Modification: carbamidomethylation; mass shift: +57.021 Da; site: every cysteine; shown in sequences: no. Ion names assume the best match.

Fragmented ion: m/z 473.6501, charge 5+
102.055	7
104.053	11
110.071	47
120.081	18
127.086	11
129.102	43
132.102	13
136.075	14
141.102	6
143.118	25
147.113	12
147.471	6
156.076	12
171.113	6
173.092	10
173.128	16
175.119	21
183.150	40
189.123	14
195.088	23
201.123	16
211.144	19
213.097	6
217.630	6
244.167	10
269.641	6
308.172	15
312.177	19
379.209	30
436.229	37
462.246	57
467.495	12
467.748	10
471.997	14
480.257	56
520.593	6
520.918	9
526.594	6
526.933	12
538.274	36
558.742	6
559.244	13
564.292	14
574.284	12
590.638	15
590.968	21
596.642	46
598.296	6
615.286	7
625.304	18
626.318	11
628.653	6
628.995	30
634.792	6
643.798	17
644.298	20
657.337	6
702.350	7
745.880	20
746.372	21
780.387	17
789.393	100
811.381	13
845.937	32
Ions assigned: 102.055 -> immonium E, 110.071 -> immonium H, 143.118 -> int(GL-CO), 171.113 -> int(GL), 173.092 -> int(AT), 173.128 -> int(LS-CO), 175.119 -> y1, 183.150 -> int(PL-CO), 195.088 -> b2, 201.123 -> int(LS), 211.144 -> int(PL), 269.641 -> y4^2, 308.172 -> b3, 312.177 -> y2, 379.209 -> b4, 462.246 -> b5-H2O, 480.257 -> b5, 526.594 -> y14^3, 538.274 -> y4, 564.292 -> y15^3, 596.642 -> y16^3, 625.304 -> y5, 626.318 -> y5 M+1, 628.995 -> y17^3, 745.880 -> y13^2, 746.372 -> y13^2 M+1, 780.387 -> y14-H2O^2, 789.393 -> y14^2, 845.937 -> y15^2
Proposed peptides:
1. HGLATPPLSSTLRSPSHSPEHR (99%)
Calculated monoisotopic mass: 2363.2094 Da
Mass error: +2.0 ppm
Matched intensity: 64%
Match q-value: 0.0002
Residues whose order the peaks leave open: H1-G2, S10-H17, P19-E20

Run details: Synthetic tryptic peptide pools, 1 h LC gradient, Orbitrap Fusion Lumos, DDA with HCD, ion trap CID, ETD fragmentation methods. Sample details: run type: standard; material: synthetic tryptic peptide pool. Spectra were acquired by HCD fragmentation. Material: synthetic peptides.